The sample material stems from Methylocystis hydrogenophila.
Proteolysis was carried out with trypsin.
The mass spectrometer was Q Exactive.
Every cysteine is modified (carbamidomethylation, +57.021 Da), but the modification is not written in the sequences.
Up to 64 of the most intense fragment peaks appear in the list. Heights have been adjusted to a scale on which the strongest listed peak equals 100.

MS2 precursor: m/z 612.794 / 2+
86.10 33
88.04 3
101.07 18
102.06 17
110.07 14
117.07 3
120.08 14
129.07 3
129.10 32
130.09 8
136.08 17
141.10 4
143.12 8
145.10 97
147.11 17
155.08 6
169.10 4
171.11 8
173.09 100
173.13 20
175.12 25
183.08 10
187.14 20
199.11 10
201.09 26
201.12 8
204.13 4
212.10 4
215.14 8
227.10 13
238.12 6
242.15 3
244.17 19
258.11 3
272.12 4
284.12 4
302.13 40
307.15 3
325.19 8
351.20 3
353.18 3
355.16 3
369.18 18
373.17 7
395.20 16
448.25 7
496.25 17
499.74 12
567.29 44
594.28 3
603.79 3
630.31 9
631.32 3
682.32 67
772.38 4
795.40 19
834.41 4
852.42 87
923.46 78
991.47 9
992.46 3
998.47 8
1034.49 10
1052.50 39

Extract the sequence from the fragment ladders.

With a charge of 2+, the precursor at m/z 612.794 amounts to 1223.573 Da as a neutral molecule.

y-ion series, C-terminus onward, starting at 19.018 (water plus a proton):
y1 175.12: +156.10 = R
y3 395.20: +220.08 = a gap consistent with G + Y
y4 496.25: +101.05 = T
y5 567.29: +71.04 = A
y6 682.32: +115.03 = D
y7 795.40: +113.08 = L/I
y8 852.42: +57.02 = G
y9 923.46: +71.04 = A
y10 1052.50: +129.04 = E
Delta (MH+ - last y): 172.08 = a gap consistent with A + T

From the N-terminus, the b series, with one proton (1.007) as its origin:
b2 173.09: +172.08 = a gap consistent with A + T
b3 302.13: +129.04 = E
b4 373.17: +71.04 = A

Putting the steps together: (172.08 Da)EAGLDAT(220.08 Da)R. This is not a full sequence. Each L may be isoleucine.

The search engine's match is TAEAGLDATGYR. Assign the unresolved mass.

172.08: TA, 172.085 by calculation
220.08: GY, 220.085 by calculation
Whole peptide: calculated 1223.578 Da, measured 1223.573.

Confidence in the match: 99%
Fragment annotation: y1+ at 175.12, y3+ at 395.20, y4+ at 496.25, y5+ at 567.29, y6+ at 682.32, y7+ at 795.40, y8+ at 852.42, y9+ at 923.46, y10+ at 1052.50, b2+ at 173.09, b3+ at 302.13, b4+ at 373.17, y8-H2O+ at 834.41, y10-H2O+ at 1034.49, b2-H2O+ at 155.08, b3-H2O+ at 284.12, b4-H2O+ at 355.16, a2+ at 145.10, p-H2O++ at 603.79, internal AG-CO at 101.07, internal AG at 129.07, internal GL-CO at 143.12, internal GL at 171.11, internal AE-H2O at 183.08, internal AE at 201.09, internal AGL at 242.15, internal EAG at 258.11, internal AEA at 272.12, L/I immonium at 86.10, D immonium at 88.04, E immonium at 102.06, Y immonium at 136.08